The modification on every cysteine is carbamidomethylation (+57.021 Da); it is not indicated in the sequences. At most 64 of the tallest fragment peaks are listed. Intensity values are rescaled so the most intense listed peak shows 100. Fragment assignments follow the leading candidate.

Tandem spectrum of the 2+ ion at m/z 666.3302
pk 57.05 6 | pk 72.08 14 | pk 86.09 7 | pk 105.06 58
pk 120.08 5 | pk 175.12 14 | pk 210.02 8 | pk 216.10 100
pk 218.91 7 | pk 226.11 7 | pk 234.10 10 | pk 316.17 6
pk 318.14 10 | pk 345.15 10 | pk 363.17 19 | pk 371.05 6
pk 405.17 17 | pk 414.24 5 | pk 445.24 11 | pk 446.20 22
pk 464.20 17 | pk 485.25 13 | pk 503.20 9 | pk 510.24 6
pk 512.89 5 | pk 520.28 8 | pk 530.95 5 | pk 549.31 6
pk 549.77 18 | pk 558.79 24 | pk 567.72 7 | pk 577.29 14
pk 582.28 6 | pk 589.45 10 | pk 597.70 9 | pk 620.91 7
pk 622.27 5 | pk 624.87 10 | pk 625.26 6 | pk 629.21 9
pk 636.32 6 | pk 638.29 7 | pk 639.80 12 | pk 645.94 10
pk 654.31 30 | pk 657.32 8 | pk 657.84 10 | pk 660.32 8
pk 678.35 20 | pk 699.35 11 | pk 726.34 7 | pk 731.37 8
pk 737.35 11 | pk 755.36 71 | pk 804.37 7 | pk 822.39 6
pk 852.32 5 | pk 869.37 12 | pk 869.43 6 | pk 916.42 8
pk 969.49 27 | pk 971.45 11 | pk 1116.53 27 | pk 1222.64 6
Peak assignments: y1 +R at 175.12 | y6 at 654.31 | y7 +T at 755.36 | y9 +TI at 969.49 | y9^2 at 485.25 | y10^2 +F at 558.79 | b2 +SQ at 216.10 | b3 +F at 363.17 | b4 +T at 464.20 | b5 +I at 577.29 | b6 +T at 678.35 | b8 +GS at 822.39 | y6-H2O at 636.32 | y7-H2O at 737.35 | y10-H2O^2 at 549.77 | b3-H2O at 345.15 | b4-H2O at 446.20 | b8-H2O at 804.37 | precursor-H2O^2 at 657.32 | imm(L/I) at 86.09 | imm(F) at 120.08
Top hit: SQFTITGSFTSR
Estimated probability: 90%
PTMs: none; Chemical formula: C58H90N16O20; Calculated monoisotopic mass: 1330.6517 Da; Precursor error: -4.4 ppm; Intensity explained: 51%; Cleavages seen: 7 of 11; Protein match: Large ribosomal subunit protein eL20 (rplX, I3R0W1); Location: 2-13; Observed mass: 1330.646 Da

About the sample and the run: The analysed material came from Haloferax mediterranei ATCC 33500. Experimental condition: strain: R-4 (ATCC 33500); material: membrane fraction (detergent micelles); genotype: wild type; treatment: anaerobic with 50 mM nitrate (denitrifying); time: 6 days anaerobic incubation; medium: 20% salt water with 0.5% yeast extract; extract: Triton X-100 solubilised membrane proteins; method: reversed-phase peptide LC, positive ESI QTOF, Auto MS/MS. The peptides result from digestion with trypsin. Fragmentation method: CID.